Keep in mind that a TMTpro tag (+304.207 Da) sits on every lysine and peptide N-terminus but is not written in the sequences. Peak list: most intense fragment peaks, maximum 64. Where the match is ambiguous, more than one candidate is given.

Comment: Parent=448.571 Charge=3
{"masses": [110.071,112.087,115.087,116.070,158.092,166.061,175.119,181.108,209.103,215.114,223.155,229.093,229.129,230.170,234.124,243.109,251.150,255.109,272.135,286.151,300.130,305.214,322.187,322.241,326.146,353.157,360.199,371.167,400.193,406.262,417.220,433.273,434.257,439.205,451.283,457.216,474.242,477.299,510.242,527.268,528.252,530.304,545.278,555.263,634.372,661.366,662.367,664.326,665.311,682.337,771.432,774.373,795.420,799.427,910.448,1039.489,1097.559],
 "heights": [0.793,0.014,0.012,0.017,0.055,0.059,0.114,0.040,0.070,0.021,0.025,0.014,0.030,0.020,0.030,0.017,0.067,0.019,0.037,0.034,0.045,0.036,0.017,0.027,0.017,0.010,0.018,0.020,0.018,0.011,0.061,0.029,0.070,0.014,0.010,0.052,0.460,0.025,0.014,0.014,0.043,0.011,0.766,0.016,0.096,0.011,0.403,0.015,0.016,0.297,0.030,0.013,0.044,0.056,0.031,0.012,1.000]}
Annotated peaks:
- y1, 175.119
- y4, 360.199
- y5, 417.220
- y6, 474.242
- y7, 545.278
- y8, 682.337
- y9, 795.420
- y10, 910.448
- b1, 434.257
- b3, 662.367
- b4, 799.427
- y1-NH3, 158.092
- y2-NH3, 229.129
- y3-NH3, 286.151
- y5-NH3, 400.193
- y6-NH3, 457.216
- y7-NH3, 528.252
- y8-NH3, 665.311
- a1, 406.262
- a3, 634.372
- a4, 771.432
- internal HA-CO, 181.108
- internal HA, 209.103
- internal IH-CO, 223.155
- internal GGGG, 229.093
- internal AGGG, 243.109
- internal IH, 251.150
- internal IHA, 322.187
- immonium H, 110.071
- immonium R-NH3, 112.087
- intact tag, 305.214
ID: EDIHAGGGGAR
Conf.: 0.99
Modified residues: only the fixed ones; Chemical formula: C49[13C]7H91N17[15N]2O19; Theoretical neutral mass: 1342.6914 Da; Matched intensity: 71%; Taxon: Mus musculus; Measured neutral mass: 1342.691 Da; Residues the ladder does not order: G8-A10

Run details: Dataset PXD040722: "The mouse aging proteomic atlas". The biological material was derived from Mus musculus. Recorded for this sample: strain: C57BL/6J; genotype: wild type; mixed in run: ages 6, 15, 24 and 30 months. The peptides come from proteins digested with trypsin. The measurements were made on Orbitrap Fusion Lumos.